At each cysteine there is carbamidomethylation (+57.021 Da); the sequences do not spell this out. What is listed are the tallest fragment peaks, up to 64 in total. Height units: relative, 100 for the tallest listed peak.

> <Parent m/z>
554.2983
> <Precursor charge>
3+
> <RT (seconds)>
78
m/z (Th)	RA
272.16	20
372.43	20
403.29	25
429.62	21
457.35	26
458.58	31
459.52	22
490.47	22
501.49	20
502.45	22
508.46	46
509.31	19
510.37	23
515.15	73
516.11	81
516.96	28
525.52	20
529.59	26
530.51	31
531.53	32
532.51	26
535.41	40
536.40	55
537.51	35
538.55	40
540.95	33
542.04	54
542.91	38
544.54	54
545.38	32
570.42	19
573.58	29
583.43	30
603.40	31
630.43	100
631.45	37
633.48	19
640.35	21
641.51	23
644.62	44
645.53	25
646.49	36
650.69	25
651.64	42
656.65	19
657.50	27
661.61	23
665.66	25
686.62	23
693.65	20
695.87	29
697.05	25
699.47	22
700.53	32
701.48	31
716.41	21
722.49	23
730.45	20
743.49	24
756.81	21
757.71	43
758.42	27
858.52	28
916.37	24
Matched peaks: no assignments
Peptide candidates: unknown

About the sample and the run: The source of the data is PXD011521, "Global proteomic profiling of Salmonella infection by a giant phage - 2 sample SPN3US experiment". Digestion was done with trypsin. Instrument = LTQ Orbitrap Velos. Fragments were measured at unit resolution, so match them within 0.5 m/z.